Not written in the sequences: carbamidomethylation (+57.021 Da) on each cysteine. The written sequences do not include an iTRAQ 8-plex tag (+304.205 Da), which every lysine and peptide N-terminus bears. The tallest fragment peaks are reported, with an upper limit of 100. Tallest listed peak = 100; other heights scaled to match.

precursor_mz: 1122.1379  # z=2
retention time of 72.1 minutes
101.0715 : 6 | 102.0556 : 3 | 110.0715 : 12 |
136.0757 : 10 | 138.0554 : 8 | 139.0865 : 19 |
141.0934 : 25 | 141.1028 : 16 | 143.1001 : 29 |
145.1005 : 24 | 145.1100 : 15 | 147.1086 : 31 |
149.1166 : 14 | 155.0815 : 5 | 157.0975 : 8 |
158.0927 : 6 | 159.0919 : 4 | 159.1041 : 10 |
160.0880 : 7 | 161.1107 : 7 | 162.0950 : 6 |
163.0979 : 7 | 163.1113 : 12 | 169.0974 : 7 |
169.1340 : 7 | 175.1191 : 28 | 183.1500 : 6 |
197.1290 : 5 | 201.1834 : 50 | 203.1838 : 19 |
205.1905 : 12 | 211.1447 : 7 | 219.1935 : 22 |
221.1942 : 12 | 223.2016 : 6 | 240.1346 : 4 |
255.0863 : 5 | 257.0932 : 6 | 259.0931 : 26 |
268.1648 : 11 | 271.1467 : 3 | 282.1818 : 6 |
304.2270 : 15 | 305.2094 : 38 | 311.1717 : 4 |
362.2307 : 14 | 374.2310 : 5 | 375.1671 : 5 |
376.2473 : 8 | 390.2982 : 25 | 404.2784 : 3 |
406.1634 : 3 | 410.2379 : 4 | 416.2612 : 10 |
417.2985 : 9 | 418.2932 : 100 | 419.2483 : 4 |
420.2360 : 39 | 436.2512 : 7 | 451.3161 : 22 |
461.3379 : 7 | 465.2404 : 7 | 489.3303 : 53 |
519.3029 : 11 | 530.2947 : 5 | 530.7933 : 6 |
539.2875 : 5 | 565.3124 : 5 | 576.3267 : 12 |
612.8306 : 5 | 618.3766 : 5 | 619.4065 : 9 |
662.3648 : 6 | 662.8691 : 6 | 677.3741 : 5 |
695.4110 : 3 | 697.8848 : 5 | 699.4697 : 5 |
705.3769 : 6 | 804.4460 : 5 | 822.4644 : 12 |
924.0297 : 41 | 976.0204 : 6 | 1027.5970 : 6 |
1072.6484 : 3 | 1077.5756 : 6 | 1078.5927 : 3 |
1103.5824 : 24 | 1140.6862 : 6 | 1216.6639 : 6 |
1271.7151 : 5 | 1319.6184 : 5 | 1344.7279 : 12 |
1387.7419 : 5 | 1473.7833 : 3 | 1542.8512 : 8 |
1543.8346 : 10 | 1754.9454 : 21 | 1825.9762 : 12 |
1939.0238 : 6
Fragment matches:
ion	m/z
Imm-Q	101.0715
Imm-E	102.0556
Imm-Y	136.0757
y1-NH3	158.0927
y1	175.1191
int. APL	282.1818
tag ion	305.2094
int. PYN	375.1671
a1	390.2982
y3	416.2612
b1	418.2932
a2	461.3379
b2	489.3303
b4	699.4697
b8	1027.5970
y9	1103.5824
b9	1140.6862
y10	1216.6639
y12	1344.7279
y13	1473.7833
y16	1754.9454
y17	1825.9762
Best candidate: IAPLAEGALPYNLAELQR
Confidence: very strong, 99%
PTMs: only the fixed ones; Elemental formula: C95[13C]7H167N26[15N]O29; Calculated mass: 2242.2628 Da; Intensity explained: 32%; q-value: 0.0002; From protein: Electrogenic aspartate/glutamate antiporter SLC25A12, mitochondrial (SLC25A12, O75746); Residues whose order the peaks leave open: P3-L4, G7-A8, P10-E15, L16-Q17

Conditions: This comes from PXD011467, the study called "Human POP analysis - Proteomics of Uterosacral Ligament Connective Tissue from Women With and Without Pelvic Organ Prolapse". Source organism: Homo sapiens. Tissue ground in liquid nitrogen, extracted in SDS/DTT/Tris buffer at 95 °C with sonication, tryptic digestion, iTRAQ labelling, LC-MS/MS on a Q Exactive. Sample details: material: uterosacral ligament connective tissue. Proteins were digested with trypsin. The mass spectrometer was Q Exactive.